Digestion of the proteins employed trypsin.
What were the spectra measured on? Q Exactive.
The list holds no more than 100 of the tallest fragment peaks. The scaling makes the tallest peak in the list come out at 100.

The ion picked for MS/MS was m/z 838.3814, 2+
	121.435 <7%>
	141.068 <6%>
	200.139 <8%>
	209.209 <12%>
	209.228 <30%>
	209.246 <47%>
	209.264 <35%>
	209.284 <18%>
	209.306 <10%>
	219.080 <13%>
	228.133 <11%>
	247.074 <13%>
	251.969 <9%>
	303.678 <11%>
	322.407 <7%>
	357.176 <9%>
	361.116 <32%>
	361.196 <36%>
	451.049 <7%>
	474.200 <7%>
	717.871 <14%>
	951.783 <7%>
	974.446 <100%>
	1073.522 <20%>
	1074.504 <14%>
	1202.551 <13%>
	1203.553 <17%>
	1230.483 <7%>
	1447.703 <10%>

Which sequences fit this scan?
DMNLEVPQSWDWR 99%

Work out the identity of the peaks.
200.139 = int. NL-CO, 219.080 = a2, 228.133 = int. NL, 247.074 = b2, 357.176 = int. NLE, 361.116 = b3, 361.196 = y2, 474.200 = b4, 974.446 = y7, 1073.522 = y8, 1202.551 = y9, 1203.553 = y9+i

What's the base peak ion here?
The signal at m/z 974.446 corresponds to y7, namely the last 7 residues (PQSWDWR), charge 1+.

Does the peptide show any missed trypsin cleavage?
The peptide contains none.

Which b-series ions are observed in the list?
b2, b3 and b4.